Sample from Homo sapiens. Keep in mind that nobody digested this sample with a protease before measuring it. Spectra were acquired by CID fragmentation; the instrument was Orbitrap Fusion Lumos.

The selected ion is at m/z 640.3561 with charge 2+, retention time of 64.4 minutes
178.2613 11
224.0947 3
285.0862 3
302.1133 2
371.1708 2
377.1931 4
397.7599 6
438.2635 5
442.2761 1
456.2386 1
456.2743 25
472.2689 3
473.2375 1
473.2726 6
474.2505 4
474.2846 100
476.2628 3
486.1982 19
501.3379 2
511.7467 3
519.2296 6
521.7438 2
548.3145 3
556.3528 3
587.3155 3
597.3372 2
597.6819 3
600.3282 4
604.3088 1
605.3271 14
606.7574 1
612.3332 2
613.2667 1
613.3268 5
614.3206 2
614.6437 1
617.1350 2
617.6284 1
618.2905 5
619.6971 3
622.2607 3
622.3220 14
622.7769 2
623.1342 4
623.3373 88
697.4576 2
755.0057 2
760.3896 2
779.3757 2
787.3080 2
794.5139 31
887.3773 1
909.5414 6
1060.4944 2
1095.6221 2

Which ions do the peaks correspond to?
371.1708 -> b3, 397.7599 -> y7++, 486.1982 -> b4, 501.3379 -> y4, 548.3145 -> y9++, 697.4576 -> y6, 779.3757 -> b7, 794.5139 -> y7, 909.5414 -> y8, 1095.6221 -> y9

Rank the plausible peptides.
  SPWDPPVLIQK (confidence 99%)

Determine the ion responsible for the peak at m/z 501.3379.
The peak at m/z 501.3379 belongs to y4, i.e. the last 4 residues (LIQK), charge 1+.

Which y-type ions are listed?
y4, y6, y7, y8 and y9.